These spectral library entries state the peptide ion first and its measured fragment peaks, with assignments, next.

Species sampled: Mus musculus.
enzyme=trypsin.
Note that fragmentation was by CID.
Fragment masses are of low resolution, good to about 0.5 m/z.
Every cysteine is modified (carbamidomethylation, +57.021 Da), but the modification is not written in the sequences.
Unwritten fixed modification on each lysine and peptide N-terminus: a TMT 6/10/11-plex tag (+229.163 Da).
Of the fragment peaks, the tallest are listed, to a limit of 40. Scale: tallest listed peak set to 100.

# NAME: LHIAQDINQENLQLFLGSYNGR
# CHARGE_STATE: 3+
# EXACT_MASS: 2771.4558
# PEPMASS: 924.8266
* {509.1, 7} y4
* {596.1, 13} y5
* {653.1, 48} y6
* {654.1, 16} y6 isotope
* {696.6, 17}
* {725.8, 6}
* {753.1, 9} b11 2+
* {753.9, 12}
* {766.2, 27} y7
* {767.2, 12} y7 isotope
* {775.4, 22}
* {796.2, 5}
* {809.6, 21} b12 2+
* {810.4, 33}
* {818.8, 5}
* {859.1, 13}
* {859.8, 16}
* {865.6, 17}
* {874.2, 71} b13 2+
* {908.7, 7}
* {913.2, 41} y8
* {914.2, 17} y8 isotope
* {930.8, 21} b14 2+
* {990.4, 7}
* {995.3, 5}
* {1004.3, 75} b15 2+
* {1020.2, 5}
* {1026.3, 17} y9
* {1027.5, 11}
* {1052.3, 10}
* {1060.9, 100} b16 2+
* {1089.4, 27} b17 2+
* {1123.9, 8} b18-NH3 2+ or b18-H2O 2+
* {1132.6, 9} b18 2+
* {1133.3, 5}
* {1154.3, 11} y10
* {1155.6, 9}
* {1205.1, 6} b19-H2O 2+
* {1205.8, 5}
* {1271.2, 9} b20 2+
Estimated probability: 0.99

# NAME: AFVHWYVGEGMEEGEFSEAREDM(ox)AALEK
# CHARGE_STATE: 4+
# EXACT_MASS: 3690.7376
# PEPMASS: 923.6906
* {376.2, 14} y1
* {435.8, 8} b5 2+
* {517.3, 13} b6 2+
* {566.7, 18} b7 2+
* {575.8, 8}
* {618.1, 10} y3
* {638.2, 10}
* {660.1, 9} b9 2+
* {684.1, 8}
* {688.1, 8}
* {688.9, 12}
* {751.2, 16}
* {754.4, 7}
* {797.8, 10} y12 2+
* {871.3, 9}
* {882.9, 20} b13 2+
* {896.5, 8}
* {897.5, 13}
* {902.5, 100} b14-H2O 2+
* {907.9, 26}
* {917.6, 7}
* {936.0, 9} y14 2+
* {964.2, 11}
* {964.9, 7} y15 2+
* {978.4, 8} b23 3+
* {1002.0, 7} b24 3+
* {1009.6, 9}
* {1010.3, 11}
* {1025.7, 27} b25 3+
* {1029.0, 11} y16 2+
* {1063.4, 9} b26 3+
* {1066.5, 13}
* {1093.5, 10} y17 2+ or b17 2+
* {1106.3, 12} b27 3+
* {1158.6, 12}
* {1187.8, 10} y19 2+
* {1188.6, 7}
* {1197.5, 22}
* {1281.0, 33} y21 2+
* {1330.1, 8} y22 2+
Estimated probability: 0.99

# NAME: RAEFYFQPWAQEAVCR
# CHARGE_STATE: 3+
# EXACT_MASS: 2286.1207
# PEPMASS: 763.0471
* {434.1, 4} y3
* {434.9, 3}
* {505.1, 7} y4
* {508.4, 3}
* {522.4, 9} b6 2+
* {531.0, 6}
* {558.9, 34} y9 2+
* {572.3, 13}
* {586.4, 100} b7 2+
* {634.1, 6} y5
* {635.0, 9} b8 2+
* {658.2, 4}
* {706.0, 3}
* {713.6, 4}
* {714.2, 4}
* {728.0, 22} b9 2+
* {733.2, 3} b4
* {735.3, 4}
* {742.0, 3}
* {745.0, 7}
* {746.0, 4}
* {754.2, 5} b10-H2O 2+
* {757.2, 16}
* {757.8, 13}
* {767.2, 5}
* {827.4, 4} b11 2+
* {833.1, 13} y7
* {834.1, 6} y7 isotope
* {892.2, 11} b12 2+
* {896.2, 3} b5
* {927.7, 9} b13 2+
* {1019.2, 5} y8
* {1020.3, 5}
* {1043.3, 6} b6
* {1044.2, 4} b6 isotope
* {1116.2, 32} y9
* {1117.2, 18} y9 isotope
* {1118.3, 4}
* {1171.4, 18} b7
* {1172.3, 11} b7 isotope
Estimated probability: 0.99

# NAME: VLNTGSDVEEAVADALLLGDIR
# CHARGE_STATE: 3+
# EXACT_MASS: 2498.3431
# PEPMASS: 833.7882
* {288.2, 17} y2
* {289.2, 2}
* {403.2, 12} y3
* {404.2, 3} y3 isotope
* {442.2, 2} b2
* {460.1, 34} y4
* {461.1, 9} y4 isotope
* {462.1, 1}
* {573.2, 20} y5
* {574.2, 8} y5 isotope
* {637.0, 2}
* {637.7, 2}
* {673.0, 15} b11 2+
* {686.3, 11} y6
* {687.3, 4} y6 isotope
* {722.1, 8}
* {722.7, 13} b12 2+
* {758.0, 10} b13 2+
* {799.3, 4} y7
* {800.3, 2} y7 isotope
* {815.5, 4} b14 2+
* {851.1, 34} b15 2+
* {870.3, 2}
* {871.4, 1}
* {907.7, 65} b16 2+
* {964.3, 100} b17 2+
* {985.3, 3} y9
* {986.4, 3}
* {1011.7, 2}
* {1015.4, 2} b8
* {1020.9, 96} b18 2+
* {1049.4, 40} b19 2+
* {1056.3, 3} y10
* {1057.3, 3} y10 isotope
* {1106.5, 1}
* {1163.5, 9} b21 2+
Estimated probability: 0.99